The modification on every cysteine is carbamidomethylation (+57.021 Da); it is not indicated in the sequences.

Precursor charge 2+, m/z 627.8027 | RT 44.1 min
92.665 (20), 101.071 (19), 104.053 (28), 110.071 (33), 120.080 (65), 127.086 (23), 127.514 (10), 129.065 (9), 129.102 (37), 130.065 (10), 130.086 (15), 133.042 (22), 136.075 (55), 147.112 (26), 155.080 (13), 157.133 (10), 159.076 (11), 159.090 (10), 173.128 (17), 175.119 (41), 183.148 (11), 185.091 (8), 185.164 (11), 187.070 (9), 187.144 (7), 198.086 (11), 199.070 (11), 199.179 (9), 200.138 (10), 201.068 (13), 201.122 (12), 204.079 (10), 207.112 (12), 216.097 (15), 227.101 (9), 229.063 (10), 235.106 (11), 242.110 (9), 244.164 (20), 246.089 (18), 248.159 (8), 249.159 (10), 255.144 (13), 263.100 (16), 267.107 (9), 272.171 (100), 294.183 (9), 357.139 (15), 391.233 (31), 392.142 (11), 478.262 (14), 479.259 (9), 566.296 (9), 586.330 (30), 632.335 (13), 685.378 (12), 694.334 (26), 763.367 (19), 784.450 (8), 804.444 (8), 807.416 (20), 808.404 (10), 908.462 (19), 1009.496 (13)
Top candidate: MNTTLSESPFK
Confidence in the match: 99%
PTMs: none | Molecular formula: C54H87N13O19S | Mass error: -4.3 ppm | Matched intensity: 29% | Bond coverage: 8 of 10 | Protein: Inorganic pyrophosphatase (PPA1, Q15181) | Position in protein: 243-253 | Termini: one end was not made by the enzyme
Explained peaks:
120.080 → F immonium
129.102 → y1-H2O
391.233 → y3
104.053 → M immonium
147.112 → y1
694.334 → y6
807.416 → y7
908.462 → y8
246.089 → b2
130.086 → y1-NH3
478.262 → y4
1009.496 → y9
229.063 → b2-NH3
294.183 → y2

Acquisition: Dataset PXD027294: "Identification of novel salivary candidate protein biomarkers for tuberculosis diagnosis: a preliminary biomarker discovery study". The specimen is from Homo sapiens. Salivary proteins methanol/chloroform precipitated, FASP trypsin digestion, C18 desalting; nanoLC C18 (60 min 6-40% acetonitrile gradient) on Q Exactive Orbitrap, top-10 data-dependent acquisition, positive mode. Experimental condition: material: saliva. Digestion: trypsin. MS/MS on Q Exactive, fragmentation by HCD.